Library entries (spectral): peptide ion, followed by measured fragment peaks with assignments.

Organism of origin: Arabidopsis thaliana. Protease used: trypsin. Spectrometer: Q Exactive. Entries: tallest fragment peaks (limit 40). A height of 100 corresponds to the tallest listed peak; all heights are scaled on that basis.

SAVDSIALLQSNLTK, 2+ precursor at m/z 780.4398
298.165 6
373.177 9 b4
424.194 6
442.197 12 b5-H2O
460.205 6 b5
533.203 7
539.316 5
562.319 23 y5
581.240 6
592.315 4
602.925 4
644.331 7 b7
672.355 11 y6-H2O
690.376 23 y6
694.329 5
745.337 4
766.394 7
803.459 38 y7
823.434 6
880.484 6
916.549 40 y8
923.502 20
958.010 14
972.015 64
987.586 75 y9
991.499 100
1056.574 6
1101.673 8
1119.950 6
1154.547 17
1187.700 21 y11
1241.591 12
1302.721 38 y12
Est. probability: 99%

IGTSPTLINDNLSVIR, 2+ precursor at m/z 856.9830
341.195 6
474.302 3 y4
539.287 3 b6-H2O
560.195 1
620.349 2
652.369 4 b7-H2O
664.341 2
669.373 3 y12-NH3 2+
677.891 19 y12 2+
701.434 8 y6
721.404 2 y13 2+
779.365 2
816.452 7 y7
848.476 2 p-NH3 2+
878.444 8
930.502 46 y8
991.515 7
1003.543 19
1043.585 49 y9
1156.675 28 y10
1257.719 18 y11
1290.677 8
1354.768 100 y12
1441.803 11 y13
Est. probability: 99%